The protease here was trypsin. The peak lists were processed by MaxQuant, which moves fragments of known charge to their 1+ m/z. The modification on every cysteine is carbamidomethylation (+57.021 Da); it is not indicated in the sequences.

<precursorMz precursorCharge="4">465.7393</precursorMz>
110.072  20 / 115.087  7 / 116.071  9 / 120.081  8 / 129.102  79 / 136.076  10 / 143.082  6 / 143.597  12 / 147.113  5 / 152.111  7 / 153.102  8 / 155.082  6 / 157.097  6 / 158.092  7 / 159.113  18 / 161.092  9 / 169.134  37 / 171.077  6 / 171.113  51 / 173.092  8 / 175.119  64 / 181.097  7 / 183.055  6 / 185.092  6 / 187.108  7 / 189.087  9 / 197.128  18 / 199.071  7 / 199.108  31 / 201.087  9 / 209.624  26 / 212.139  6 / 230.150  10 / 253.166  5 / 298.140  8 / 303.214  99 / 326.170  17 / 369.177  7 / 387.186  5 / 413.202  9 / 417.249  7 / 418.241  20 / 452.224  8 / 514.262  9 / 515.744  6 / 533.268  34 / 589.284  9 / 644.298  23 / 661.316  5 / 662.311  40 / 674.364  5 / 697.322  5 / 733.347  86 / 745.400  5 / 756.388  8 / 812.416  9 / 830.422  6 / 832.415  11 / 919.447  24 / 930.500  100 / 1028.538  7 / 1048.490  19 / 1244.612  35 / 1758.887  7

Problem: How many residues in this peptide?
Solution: Its length is 17 residues.

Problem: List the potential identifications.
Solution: TPTSTKPVESVAEDDKR
Est. probability: 99%
Other candidates: none in contention

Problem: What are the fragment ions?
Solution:
- y2-NH3++, 143.597
- y2++, 152.111
- y1-NH3, 158.092
- internal-SV-CO, 159.113
- internal-TS-CO, 161.092
- internal-PV-CO, 169.134
- internal-TS-H2O, 171.077
- a2, 171.113
- internal-AE-CO, 173.092
- y1, 175.119
- b2-H2O, 181.097
- internal-SV, 187.108
- internal-TS, 189.087
- internal-PV, 197.128
- b2, 199.108
- internal-AE, 201.087
- y3++, 209.624
- internal-TK-H2O, 212.139
- internal-TK, 230.150
- y2, 303.214
- internal-PVE, 326.170
- b4-H2O, 369.177
- b4, 387.186
- internal-PVES, 413.202
- y3, 418.241
- y9-H2O++, 515.744
- y4, 533.268
- y5-H2O, 644.298
- y5, 662.311
- y6, 733.347
- y7, 832.415
- y8, 919.447
- y9, 1048.490
- y11, 1244.612
- y16, 1758.887

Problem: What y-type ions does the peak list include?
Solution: y1, y2, y3, y4, y5, y6, y7, y8, y9, y11 and y16.

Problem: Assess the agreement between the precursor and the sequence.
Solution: Theory gives m/z 465.7391; the error is then +0.5 ppm.